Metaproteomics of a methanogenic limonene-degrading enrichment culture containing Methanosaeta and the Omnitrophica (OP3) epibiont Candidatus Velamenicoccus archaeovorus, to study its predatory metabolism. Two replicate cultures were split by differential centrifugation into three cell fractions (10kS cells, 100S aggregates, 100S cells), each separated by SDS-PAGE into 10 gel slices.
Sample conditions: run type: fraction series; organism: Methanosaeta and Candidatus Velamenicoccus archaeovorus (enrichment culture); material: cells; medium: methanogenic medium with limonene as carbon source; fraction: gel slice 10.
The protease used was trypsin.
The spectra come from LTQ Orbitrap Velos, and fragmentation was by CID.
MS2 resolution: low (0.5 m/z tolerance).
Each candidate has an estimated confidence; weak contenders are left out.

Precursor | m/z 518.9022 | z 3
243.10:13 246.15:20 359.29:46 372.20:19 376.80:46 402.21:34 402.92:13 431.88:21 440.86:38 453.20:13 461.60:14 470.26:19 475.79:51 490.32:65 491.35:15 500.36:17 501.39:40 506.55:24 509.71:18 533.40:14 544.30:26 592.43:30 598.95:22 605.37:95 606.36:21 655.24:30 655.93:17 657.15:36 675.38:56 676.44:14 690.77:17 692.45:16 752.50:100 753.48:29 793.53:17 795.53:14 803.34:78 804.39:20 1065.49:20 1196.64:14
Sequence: LEEN(+0.98)GMQFDMLAR
ID confidence: 0.98
Not ruled out: n/a
Mods: deamidation on N4 | Molecular formula: C65H103N17O23S2 | Precursor mass error: -0.4 ppm | Precursor neutral mass: 1553.685 Da
Fragment ions:
243.10 13 b2
246.15 20 y2
359.29 46 y3
372.20 19 b3
376.80 46 y6^2
402.21 34 b7^2
402.92 13 unknown
431.88 21 y7-H2O^2
440.86 38 y7^2
453.20 13 unknown
461.60 14 unknown
470.26 19 b4-NH3
475.79 51 b8^2
490.32 65 y4
491.35 15 y4 M+1
500.36 17 unknown
501.39 40 unknown
506.55 24 y8^2
509.71 18 unknown
533.40 14 b9^2
544.30 26 b5
592.43 30 y10^2
598.95 22 b10^2
605.37 95 y5
606.36 21 y5 M+1
655.24 30 b11^2
655.93 17 unknown
657.15 36 y11^2
675.38 56 b6
676.44 14 b6 M+1
690.77 17 b12^2
692.45 16 unknown
752.50 100 y6
753.48 29 y6 M+1
793.53 17 unknown
795.53 14 unknown
803.34 78 b7
804.39 20 b7 M+1
1065.49 20 b9
1196.64 14 b10